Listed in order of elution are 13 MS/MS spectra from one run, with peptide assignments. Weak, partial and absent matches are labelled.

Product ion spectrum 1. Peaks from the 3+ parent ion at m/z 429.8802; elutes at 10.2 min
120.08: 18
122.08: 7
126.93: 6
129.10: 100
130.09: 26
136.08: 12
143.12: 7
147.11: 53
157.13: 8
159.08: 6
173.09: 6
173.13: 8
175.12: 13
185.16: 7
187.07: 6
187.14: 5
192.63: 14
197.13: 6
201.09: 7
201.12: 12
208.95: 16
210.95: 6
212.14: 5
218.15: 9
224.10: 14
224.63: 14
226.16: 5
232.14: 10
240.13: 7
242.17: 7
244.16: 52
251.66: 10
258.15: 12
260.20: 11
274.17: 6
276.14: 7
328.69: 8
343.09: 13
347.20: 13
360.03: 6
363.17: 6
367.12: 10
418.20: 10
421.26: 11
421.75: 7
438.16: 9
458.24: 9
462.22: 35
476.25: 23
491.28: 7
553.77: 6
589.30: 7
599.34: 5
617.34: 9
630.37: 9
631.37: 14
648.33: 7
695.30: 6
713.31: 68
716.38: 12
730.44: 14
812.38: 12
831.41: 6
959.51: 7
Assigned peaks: {"y1-H2O": 129.10, "y1-NH3": 130.09, "y1": 147.11, "b2-CH4SO": 212.14, "y2-H2O": 258.15, "b2": 276.14, "y3": 347.20, "b3": 363.17, "internal-N(-17.03)GPD": 367.12, "b4-H2O": 458.24, "y4": 462.22, "b4": 476.25, "y7-H2O": 695.30, "y7": 713.31, "y8": 812.38}
Peptide matches:
* M(+15.99)KSLVN(-17.03)GPDAEK, probability 70%

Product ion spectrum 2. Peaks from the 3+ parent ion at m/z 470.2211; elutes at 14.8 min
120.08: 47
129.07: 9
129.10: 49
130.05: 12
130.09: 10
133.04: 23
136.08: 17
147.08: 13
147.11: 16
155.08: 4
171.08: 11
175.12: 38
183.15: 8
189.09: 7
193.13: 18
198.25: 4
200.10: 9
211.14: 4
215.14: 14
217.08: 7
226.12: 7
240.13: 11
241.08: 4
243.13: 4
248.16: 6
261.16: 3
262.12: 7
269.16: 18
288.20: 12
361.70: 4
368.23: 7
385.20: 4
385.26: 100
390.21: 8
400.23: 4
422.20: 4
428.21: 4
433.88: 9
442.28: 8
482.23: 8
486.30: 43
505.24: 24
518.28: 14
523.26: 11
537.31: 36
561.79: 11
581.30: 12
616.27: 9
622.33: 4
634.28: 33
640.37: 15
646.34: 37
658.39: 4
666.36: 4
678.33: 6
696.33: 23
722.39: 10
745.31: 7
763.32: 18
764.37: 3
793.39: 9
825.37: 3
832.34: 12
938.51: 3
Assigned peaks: {"immonium F": 120.08, "immonium C(cam)": 133.04, "y1": 175.12, "internal-PI-CO": 183.15, "y3++": 193.13, "internal-PI": 211.14, "b2-NH3": 226.12, "internal-NF": 262.12, "y2": 288.20, "y3-NH3": 368.23, "y3": 385.26, "b3": 390.21, "y4": 486.30, "b4": 505.24, "b5-H2O": 616.27, "b5": 634.28, "y5": 646.34, "b6-H2O": 745.31, "b6": 763.32}
Peptide matches:
* KNFDEEC(+57.02)TPIR, probability 99%
Bond coverage: 8 of 10

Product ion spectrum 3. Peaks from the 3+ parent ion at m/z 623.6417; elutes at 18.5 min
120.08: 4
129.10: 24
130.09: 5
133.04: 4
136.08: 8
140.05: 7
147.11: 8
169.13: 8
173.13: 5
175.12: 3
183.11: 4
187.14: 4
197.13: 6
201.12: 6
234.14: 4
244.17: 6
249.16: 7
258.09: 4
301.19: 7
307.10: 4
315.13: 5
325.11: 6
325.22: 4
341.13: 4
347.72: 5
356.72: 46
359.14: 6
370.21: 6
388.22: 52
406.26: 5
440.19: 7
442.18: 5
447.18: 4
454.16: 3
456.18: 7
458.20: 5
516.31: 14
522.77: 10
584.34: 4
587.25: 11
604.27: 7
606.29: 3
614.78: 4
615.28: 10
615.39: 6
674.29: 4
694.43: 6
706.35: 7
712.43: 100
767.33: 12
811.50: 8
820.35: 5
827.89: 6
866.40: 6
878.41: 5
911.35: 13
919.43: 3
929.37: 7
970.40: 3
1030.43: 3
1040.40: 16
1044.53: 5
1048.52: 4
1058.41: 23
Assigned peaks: {"y1-H2O": 129.10, "y1-NH3": 130.09, "a1": 133.04, "y1": 147.11, "internal-VP-CO": 169.13, "internal-TV-CO": 173.13, "internal-TV-H2O": 183.11, "internal-VP": 197.13, "internal-TV": 201.12, "y2": 234.14, "b2": 258.09, "internal-PVK": 325.22, "b3-H2O": 341.13, "y7-H2O++": 347.72, "y7++": 356.72, "b3": 359.14, "y4-H2O": 370.21, "y4": 388.22, "y8++": 406.26, "b4-H2O": 440.19, "b4": 458.20, "y5": 516.31, "b5": 587.25, "y6": 615.39, "b6": 674.29, "y7-H2O": 694.43, "y14++": 706.35, "y7": 712.43, "y8": 811.50, "b9-H2O": 911.35, "b9": 929.37, "b10-H2O": 1040.40, "b10": 1058.41}
Peptide matches:
* C(+57.02)PTVESN(-17.03)GTEVPVKPGSK, probability 70%

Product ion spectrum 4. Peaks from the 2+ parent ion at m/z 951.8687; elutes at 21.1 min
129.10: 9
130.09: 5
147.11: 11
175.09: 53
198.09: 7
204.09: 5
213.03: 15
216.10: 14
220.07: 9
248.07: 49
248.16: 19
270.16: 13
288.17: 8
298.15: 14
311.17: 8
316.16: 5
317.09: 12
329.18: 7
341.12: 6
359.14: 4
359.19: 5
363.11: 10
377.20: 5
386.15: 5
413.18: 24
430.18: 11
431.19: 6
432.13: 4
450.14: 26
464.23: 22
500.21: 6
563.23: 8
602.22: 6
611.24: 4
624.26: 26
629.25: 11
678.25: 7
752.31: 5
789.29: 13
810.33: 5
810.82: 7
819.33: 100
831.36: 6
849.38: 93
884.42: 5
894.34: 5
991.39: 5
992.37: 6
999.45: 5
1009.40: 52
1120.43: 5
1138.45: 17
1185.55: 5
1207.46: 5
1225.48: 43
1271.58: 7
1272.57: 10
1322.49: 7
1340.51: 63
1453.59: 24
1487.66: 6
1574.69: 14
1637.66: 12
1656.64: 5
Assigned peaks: {"y1-H2O": 129.10, "y1-NH3": 130.09, "y1": 147.11, "a2": 220.07, "b2": 248.07, "y2": 248.16, "internal-W(+15.99)L-CO": 288.17, "internal-W(+15.99)L": 316.16, "y3-H2O": 359.19, "internal-C(+57.02)W(+15.99)": 363.11, "y3": 377.20, "internal-C(+57.02)PQ": 386.15, "internal-W(+15.99)LD": 431.19, "b3-H2O": 432.13, "b3": 450.14, "y4": 464.23, "b4": 563.23, "internal-PQC(+57.02)SE": 602.22, "y5": 624.26, "b5": 678.25, "y13-H2O++": 819.33, "y7-H2O": 831.36, "y7": 849.38, "y8-H2O": 991.39, "y8-NH3": 992.37, "y8": 1009.40, "y9-H2O": 1120.43, "y9": 1138.45, "y10-H2O": 1207.46, "y10": 1225.48, "y11-H2O": 1322.49, "y11": 1340.51, "y12": 1453.59, "y13-H2O": 1637.66}
Peptide matches:
* SC(+57.02)W(+15.99)LDSEC(+57.02)PQC(+57.02)SETK, probability 90%
Bond coverage: 12 of 14

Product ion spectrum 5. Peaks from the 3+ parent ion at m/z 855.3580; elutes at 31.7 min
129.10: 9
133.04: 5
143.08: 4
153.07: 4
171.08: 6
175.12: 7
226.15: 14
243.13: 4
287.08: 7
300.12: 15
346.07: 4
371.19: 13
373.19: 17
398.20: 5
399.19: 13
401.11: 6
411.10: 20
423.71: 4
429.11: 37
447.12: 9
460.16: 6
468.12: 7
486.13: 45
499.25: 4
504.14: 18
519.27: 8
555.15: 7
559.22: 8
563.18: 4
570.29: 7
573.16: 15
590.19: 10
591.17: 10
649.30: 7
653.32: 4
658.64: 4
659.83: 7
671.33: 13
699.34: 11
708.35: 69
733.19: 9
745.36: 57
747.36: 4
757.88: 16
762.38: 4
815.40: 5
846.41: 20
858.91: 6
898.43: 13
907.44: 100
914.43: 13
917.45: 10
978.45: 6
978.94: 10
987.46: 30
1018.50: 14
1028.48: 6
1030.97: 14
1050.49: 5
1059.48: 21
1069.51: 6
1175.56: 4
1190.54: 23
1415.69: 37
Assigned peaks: {"immonium C(cam)": 133.04, "y1": 175.12, "internal-PK": 226.15, "internal-PSD": 300.12, "b3": 346.07, "internal-TATP": 371.19, "y6++": 373.19, "internal-PKGD": 398.20, "internal-PSDV": 399.19, "y7++": 423.71, "b4-H2O": 429.11, "b4": 447.12, "b5-H2O": 486.13, "internal-PKGDT": 499.25, "b5": 504.14, "y4": 519.27, "a6": 563.18, "internal-PKGDTA": 570.29, "b6-H2O": 573.16, "b6": 591.17, "y12++": 659.83, "y13-H2O++": 699.34, "y13++": 708.35, "b7-H2O": 733.19, "y6": 745.36, "y14++": 757.88, "y15++": 815.40, "y7": 846.41, "y16++": 858.91, "y17-H2O++": 898.43, "y17++": 907.44, "y8": 917.45, "y18-H2O++": 978.45, "y18-NH3++": 978.94, "y18++": 987.46, "y9": 1018.50, "y19++": 1030.97, "y20++": 1059.48, "y11": 1190.54, "y13": 1415.69}
Peptide matches:
* C(+39.99)DSTGSC(+57.02)PSDVPKGDTATPEC(+57.02)ALR, probability 70%

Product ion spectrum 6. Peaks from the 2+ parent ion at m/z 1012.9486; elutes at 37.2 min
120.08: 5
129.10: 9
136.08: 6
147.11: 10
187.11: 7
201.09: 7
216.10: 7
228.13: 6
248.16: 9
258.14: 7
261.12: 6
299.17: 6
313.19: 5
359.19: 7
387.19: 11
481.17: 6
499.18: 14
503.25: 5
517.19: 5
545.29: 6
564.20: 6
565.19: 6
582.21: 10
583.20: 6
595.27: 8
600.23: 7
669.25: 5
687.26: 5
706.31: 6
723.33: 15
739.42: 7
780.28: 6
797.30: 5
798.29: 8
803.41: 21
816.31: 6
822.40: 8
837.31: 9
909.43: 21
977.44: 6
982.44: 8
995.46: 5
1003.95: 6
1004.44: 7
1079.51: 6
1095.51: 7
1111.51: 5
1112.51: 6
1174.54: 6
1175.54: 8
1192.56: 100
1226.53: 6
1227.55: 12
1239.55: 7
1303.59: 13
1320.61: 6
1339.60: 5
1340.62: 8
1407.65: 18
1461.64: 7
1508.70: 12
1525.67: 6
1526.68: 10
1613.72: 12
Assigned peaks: {"y1-H2O": 129.10, "y1": 147.11, "internal-SV": 187.11, "internal-NT": 216.10, "internal-VQ": 228.13, "y2": 248.16, "y3-H2O": 359.19, "b5-H2O": 499.18, "b5": 517.19, "y4": 595.27, "b6-H2O": 600.23, "b7-H2O": 687.26, "y5-NH3": 706.31, "y5": 723.33, "y6": 822.40, "y7": 909.43, "precursor-NH3++": 1004.44, "y8": 1095.51, "y9-NH3": 1175.54, "y9": 1192.56, "y10-NH3": 1303.59, "y11": 1407.65, "y12": 1508.70}
Peptide matches:
* EGDNTTSQPWSVQW(+31.99)ETK, probability 90%
Bond coverage: 10 of 16

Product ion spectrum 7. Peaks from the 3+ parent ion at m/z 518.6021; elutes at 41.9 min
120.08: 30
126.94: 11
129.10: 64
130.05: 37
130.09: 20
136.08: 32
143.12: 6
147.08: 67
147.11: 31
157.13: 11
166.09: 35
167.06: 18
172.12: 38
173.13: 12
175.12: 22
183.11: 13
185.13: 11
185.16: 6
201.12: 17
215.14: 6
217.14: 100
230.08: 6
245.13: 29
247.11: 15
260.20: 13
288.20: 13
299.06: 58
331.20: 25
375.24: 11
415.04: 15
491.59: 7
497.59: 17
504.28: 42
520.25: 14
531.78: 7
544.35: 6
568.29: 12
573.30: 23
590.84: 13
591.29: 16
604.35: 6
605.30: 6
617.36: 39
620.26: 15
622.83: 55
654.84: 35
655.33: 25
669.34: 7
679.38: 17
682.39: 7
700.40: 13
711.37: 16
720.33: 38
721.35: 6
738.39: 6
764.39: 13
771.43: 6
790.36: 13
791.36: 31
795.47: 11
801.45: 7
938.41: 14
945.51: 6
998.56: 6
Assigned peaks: {"y1-H2O": 129.10, "y1-NH3": 130.09, "y1": 147.11, "a2": 217.14, "b2": 245.13, "y2": 260.20, "y10++": 531.78, "y5": 544.35, "y11-CH4SO++": 573.30, "y11++": 605.30, "y12-CH4SO++": 622.83, "y12++": 654.84, "y13-CH4SO++": 679.38, "y13++": 711.37}
Peptide matches:
* MIVM(+15.99)GSKMDGNLLK at M+1, probability 80%
* MIVMGSKM(+15.99)DGNLLK at M+1, probability 15%
The site of the modification is ambiguous.

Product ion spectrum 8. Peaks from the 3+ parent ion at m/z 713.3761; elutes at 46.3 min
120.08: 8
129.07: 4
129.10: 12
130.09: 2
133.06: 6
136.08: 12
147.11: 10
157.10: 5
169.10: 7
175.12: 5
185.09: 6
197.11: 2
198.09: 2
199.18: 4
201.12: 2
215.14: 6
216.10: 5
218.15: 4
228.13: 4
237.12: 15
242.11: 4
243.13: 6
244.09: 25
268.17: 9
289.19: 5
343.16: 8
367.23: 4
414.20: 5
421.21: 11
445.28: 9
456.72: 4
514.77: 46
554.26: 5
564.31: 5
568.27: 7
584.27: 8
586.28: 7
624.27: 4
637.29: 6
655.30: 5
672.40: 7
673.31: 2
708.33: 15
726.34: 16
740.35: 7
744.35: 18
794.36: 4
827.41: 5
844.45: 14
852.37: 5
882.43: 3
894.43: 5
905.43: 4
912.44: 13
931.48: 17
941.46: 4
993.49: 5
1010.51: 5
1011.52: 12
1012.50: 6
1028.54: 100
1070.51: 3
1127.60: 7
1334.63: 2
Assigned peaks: {"y1-H2O": 129.10, "y1-NH3": 130.09, "y1": 147.11, "internal-GV": 157.10, "internal-AP": 169.10, "internal-PS": 185.09, "y2-NH3": 201.12, "a2": 216.10, "y2": 218.15, "internal-QV": 228.13, "internal-PSG": 242.11, "b2": 244.09, "internal-PAV": 268.17, "y3": 289.19, "b3": 343.16, "internal-PAVV": 367.23, "b4": 414.20, "y5": 445.28, "y11++": 514.77, "y12++": 564.31, "b6-H2O": 568.27, "internal-PSGDNI": 584.27, "b6": 586.28, "b7-H2O": 655.30, "y7": 672.40, "b8-H2O": 726.34, "b8": 744.35, "y9": 844.45, "b10-H2O": 894.43, "b10": 912.44, "y10": 931.48, "b11-H2O": 993.49, "b11": 1011.52, "y11": 1028.54, "y12": 1127.60}
Peptide matches:
* N(+0.98)QVATASAPAVVPSGDNIGVAAK, probability 95%
Bond coverage: 15 of 22

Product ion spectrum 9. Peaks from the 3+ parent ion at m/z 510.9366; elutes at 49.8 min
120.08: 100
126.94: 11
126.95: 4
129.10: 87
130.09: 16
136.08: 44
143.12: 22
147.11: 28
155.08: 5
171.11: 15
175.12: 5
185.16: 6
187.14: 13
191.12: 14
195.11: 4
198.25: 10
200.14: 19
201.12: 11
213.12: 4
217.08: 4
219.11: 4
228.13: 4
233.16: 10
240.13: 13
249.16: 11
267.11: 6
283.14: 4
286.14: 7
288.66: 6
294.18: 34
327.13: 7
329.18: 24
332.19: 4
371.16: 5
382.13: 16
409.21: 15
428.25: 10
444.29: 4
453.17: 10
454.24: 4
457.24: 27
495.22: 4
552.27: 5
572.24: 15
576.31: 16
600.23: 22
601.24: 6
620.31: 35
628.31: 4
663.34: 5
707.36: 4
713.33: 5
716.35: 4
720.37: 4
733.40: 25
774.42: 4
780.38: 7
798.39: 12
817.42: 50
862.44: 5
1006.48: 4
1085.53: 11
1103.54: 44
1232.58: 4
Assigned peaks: -
Peptide matches: no confident match

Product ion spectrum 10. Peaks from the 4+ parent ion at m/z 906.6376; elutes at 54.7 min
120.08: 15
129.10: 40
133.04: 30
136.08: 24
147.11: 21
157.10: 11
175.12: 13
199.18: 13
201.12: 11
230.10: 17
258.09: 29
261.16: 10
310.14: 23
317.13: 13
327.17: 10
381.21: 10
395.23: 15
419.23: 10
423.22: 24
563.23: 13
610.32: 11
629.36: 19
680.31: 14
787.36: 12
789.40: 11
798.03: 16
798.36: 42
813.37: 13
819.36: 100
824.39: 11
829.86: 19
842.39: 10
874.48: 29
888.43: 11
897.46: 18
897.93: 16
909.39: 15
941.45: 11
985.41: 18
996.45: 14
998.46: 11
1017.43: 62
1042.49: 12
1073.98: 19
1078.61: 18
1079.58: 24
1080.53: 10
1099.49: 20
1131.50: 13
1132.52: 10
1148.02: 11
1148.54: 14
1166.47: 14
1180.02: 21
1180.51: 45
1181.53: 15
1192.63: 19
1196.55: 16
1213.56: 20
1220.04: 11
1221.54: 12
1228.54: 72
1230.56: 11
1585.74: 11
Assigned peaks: {"a2": 129.10, "immonium C(cam)": 133.04, "immonium Y": 136.08, "y1": 147.11, "b2": 157.10, "internal-PC(+57.02)-CO": 230.10, "internal-PC(+57.02)": 258.09, "y2": 261.16, "internal-PPD": 310.14, "b3": 317.13, "y4": 419.23, "internal-PPDI": 423.22, "b5-H2O": 563.23, "y6": 629.36, "b6": 680.31, "y7": 789.40, "y20+++": 819.36, "y13++": 829.86, "b8": 909.39, "y16++": 1017.43, "y17++": 1073.98, "y9": 1099.49, "y18++": 1131.50, "y19-CH4SO++": 1148.02, "b10": 1166.47, "y19++": 1180.02, "y19++ M+1": 1180.51, "y20-CH4SO++": 1196.55, "y20-NH3++": 1220.04, "y20++": 1228.54}
Peptide matches:
* GVC(+57.02)TYVNDPC(+57.02)PPDIPYDC(+57.02)RDQM(+15.99)YC(+57.02)PLGTNK at M+2, probability 99%
Bond coverage: 16 of 29

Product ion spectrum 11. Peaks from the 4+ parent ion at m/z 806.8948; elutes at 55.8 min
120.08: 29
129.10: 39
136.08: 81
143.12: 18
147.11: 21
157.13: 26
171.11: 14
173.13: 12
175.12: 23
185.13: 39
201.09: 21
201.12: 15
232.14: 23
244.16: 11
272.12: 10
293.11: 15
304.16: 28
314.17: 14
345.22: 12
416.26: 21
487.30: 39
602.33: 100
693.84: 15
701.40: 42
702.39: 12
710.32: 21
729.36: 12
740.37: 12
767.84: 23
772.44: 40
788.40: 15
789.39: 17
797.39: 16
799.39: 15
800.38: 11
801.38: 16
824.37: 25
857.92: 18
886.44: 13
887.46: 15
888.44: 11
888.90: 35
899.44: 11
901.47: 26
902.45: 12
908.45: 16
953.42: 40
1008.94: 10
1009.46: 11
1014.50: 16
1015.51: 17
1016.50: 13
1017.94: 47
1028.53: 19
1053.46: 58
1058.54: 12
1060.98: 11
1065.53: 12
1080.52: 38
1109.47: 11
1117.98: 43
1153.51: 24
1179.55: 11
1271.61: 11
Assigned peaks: {"immonium Y": 136.08, "y1": 175.12, "y2": 232.14, "internal-AAE": 272.12, "y3": 345.22, "y4": 416.26, "y5": 487.30, "y6": 602.33, "y7": 701.40, "y8": 772.44, "b8-NH3": 799.39, "b17-NH3++": 800.38, "b9": 887.46, "y9": 901.47, "b22-H2O++": 1014.50, "y11": 1179.55}
Peptide matches:
* AAAEAHHKAIGSVDSNGVTSAADYEAVN(+0.98)AALGR, probability 90%
Bond coverage: 11 of 32

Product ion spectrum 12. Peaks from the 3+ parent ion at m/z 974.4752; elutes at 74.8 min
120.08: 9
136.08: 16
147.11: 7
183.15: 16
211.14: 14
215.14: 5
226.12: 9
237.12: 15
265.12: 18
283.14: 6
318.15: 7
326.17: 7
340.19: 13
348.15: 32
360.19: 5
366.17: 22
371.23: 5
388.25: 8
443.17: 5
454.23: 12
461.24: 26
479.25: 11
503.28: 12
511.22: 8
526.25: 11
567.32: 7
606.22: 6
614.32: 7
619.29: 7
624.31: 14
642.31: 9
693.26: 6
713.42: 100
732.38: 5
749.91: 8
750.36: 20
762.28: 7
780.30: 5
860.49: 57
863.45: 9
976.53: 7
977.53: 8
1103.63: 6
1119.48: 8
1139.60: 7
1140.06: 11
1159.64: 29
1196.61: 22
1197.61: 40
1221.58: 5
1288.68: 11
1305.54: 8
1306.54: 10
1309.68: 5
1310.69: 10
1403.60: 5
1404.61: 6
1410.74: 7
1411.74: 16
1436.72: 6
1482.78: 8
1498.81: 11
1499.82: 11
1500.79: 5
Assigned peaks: {"immonium F": 120.08, "immonium Y": 136.08, "y1": 147.11, "internal-PL-CO": 183.15, "internal-PL": 211.14, "internal-TI": 215.14, "internal-PQ": 226.12, "a2": 237.12, "b2": 265.12, "internal-PQG": 283.14, "internal-PLN(+0.98)": 326.17, "internal-PLE": 340.19, "b3-H2O": 348.15, "b3": 366.17, "y3-NH3": 371.23, "y3": 388.25, "internal-PQGC(+57.02)": 443.17, "internal-PLN(+0.98)Q": 454.23, "b4-H2O": 461.24, "b4": 479.25, "y4": 503.28, "internal-PLEGE": 526.25, "internal-PLN(+0.98)QL": 567.32, "a5": 614.32, "b5-H2O": 624.31, "b5": 642.31, "internal-PQGC(+57.02)YS": 693.26, "y6": 713.42, "y13++": 749.91, "y7": 860.49, "y10": 1159.64, "y11": 1288.68, "b12-H2O": 1403.60, "b12-H2O M+1": 1404.61, "y13": 1498.81, "y13 M+1": 1499.82}
Peptide matches:
* TYTIYPQGC(+57.02)YSSPLEGELFPLN(+0.98)QLK at M+2, probability 85%
Bond coverage: 12 of 24

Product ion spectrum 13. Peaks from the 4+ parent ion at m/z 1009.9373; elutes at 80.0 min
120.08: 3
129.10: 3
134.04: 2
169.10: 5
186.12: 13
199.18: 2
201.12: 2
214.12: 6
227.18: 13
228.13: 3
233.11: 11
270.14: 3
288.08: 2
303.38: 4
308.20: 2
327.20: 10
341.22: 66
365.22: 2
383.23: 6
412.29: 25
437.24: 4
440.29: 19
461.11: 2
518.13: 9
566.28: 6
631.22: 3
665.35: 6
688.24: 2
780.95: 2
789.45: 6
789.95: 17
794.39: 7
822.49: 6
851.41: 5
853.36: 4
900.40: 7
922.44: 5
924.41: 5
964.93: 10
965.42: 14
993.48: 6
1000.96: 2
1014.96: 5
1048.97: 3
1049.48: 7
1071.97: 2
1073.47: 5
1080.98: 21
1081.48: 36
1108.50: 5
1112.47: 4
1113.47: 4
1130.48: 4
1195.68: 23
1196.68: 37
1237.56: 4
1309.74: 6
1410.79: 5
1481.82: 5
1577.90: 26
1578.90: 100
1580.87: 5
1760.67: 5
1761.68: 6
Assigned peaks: {"y1": 134.04, "y2": 233.11, "y7": 853.36, "y8": 924.41, "y20-CH4SO++": 1048.97, "y20-CH4SO++ M+1": 1049.48, "y20-H2O++": 1071.97, "b10": 1073.47, "y20++": 1080.98, "y20++ M+1": 1081.48, "b11-H2O": 1112.47, "b11-H2O M+1": 1113.47, "b11": 1130.48, "b17": 1760.67, "b17 M+1": 1761.68}
Peptide matches:
* LGLSIDDDDEGLGDDDDLPPLEEVEGAADEASKM(+15.99)EEVD at M+3, probability 60%

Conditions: enzyme=trypsin. Note that fragmentation was by HCD.